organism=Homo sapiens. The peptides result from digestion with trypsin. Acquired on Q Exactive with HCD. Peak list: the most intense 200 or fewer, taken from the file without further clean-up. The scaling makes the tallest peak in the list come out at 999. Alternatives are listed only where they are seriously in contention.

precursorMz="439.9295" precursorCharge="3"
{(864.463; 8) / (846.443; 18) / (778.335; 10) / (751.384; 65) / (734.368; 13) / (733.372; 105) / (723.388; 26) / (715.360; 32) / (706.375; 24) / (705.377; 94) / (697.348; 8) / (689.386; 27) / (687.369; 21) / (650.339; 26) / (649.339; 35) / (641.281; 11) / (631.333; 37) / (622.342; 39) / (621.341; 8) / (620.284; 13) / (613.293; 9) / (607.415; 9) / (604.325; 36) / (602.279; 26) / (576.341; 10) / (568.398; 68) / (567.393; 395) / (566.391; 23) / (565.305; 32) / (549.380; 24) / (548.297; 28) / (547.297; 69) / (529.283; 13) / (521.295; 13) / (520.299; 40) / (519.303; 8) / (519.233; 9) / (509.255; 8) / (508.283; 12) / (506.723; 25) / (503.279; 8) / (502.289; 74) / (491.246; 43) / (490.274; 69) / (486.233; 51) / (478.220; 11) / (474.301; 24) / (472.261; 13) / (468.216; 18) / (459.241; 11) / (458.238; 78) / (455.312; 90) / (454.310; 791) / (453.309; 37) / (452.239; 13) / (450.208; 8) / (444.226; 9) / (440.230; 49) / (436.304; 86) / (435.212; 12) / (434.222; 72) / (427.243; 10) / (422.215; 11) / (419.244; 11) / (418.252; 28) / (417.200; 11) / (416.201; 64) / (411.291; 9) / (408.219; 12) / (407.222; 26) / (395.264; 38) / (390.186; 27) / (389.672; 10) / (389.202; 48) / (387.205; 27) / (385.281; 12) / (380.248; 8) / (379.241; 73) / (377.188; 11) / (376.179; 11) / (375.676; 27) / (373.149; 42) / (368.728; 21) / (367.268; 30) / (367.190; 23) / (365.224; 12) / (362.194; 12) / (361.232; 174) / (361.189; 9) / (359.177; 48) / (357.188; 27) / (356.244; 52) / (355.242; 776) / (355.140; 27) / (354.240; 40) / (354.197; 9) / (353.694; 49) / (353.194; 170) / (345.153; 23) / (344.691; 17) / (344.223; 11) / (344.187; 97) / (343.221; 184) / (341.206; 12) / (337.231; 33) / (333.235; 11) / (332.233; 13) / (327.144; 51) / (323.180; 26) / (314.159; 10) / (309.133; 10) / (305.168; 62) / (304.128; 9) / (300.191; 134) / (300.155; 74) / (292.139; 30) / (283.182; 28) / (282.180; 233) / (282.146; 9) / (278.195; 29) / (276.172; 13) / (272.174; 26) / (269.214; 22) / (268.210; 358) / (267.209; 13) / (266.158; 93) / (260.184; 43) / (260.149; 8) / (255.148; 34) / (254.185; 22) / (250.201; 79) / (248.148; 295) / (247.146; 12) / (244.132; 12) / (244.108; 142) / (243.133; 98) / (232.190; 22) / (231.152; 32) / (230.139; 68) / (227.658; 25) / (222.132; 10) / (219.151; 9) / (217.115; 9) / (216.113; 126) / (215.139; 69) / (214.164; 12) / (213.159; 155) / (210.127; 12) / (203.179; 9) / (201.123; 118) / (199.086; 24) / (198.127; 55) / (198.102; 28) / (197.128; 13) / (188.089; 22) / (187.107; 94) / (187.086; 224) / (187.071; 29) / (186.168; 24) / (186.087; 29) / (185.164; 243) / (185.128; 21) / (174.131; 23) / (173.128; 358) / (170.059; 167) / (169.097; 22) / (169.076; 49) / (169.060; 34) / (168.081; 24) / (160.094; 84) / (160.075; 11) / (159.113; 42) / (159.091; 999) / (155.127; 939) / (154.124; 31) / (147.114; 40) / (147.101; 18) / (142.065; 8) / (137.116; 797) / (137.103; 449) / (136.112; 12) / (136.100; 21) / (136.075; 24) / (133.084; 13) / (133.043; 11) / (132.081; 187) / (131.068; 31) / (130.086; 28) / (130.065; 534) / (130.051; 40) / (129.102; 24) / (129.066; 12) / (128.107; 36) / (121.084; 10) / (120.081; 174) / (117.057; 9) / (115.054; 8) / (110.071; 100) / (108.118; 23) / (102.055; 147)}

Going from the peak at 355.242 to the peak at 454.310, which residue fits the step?
Between the peaks lies a gap of 99.068, matching valine (V), for which the residue mass is 99.068.

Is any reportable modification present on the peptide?
Yes, it has a heavy SILAC label on K2 and a heavy SILAC label on K11.

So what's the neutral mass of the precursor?
1316.767 Da, i.e. (m/z − 1.00728) × 3.

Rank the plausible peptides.
EK(+8.01)LEGWLVSIK(+8.01) - 0.99

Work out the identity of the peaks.
155.127 y1 | 268.210 y2 | 355.242 y3 | 454.310 y4 | 227.658 y4^2+ | 567.393 y5 | 266.158 b2 | 379.241 b3 | 508.283 b4 | 565.305 b5 | 751.384 b6 | 864.463 b7 | 137.116 y1-H2O | 250.201 y2-H2O | 337.231 y3-H2O | 436.304 y4-H2O | 549.380 y5-H2O | 368.728 y6-NH3^2+ | 248.148 b2-H2O | 361.232 b3-H2O | 490.274 b4-H2O | 547.297 b5-H2O | 733.372 b6-H2O | 367.190 b6-H2O^2+ | 102.055 a1 | 723.388 a6 | 159.113 internal VS-CO | 169.060 internal EG-H2O | 169.097 internal VS-H2O | 173.128 internal SI-CO | 185.164 internal LV-CO | 187.071 internal EG | 187.107 internal VS | 201.123 internal SI | 213.159 internal LV | 215.139 internal LE-CO | 216.113 internal GW-CO | 243.133 internal LE | 244.108 internal GW | 282.146 internal LEG-H2O | 282.180 internal LVS-H2O | 300.155 internal LEG | 300.191 internal LVS | 355.140 internal EGW-H2O | 357.188 internal GWL | 373.149 internal EGW | 486.233 internal LEGW | 159.091 imm W | 160.094 imm W iso1 | 174.131 internal SI-CO iso1 | 186.168 internal LV-CO iso1 | 214.164 internal LV iso1 | 217.115 internal GW-CO iso1 | 269.214 y2 iso1 | 283.182 internal LVS-H2O iso1 | 356.244 y3 iso1 | 380.248 b3 iso1 | 455.312 y4 iso1 | 548.297 b5-H2O iso1 | 568.398 y5 iso1

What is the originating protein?
DNA-directed RNA polymerase I subunit RPA2 (POLR1B, Q9H9Y6), residues 387 to 397.

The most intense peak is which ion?
Peak m/z 159.091 -> imm W: the immonium ion of tryptophan.

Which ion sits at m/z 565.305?
The signal at m/z 565.305 corresponds to b5, namely the first 5 residues (EKLEG), charge 1+.

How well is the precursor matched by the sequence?
The calculated m/z is 439.9298, so the error is -0.6 ppm.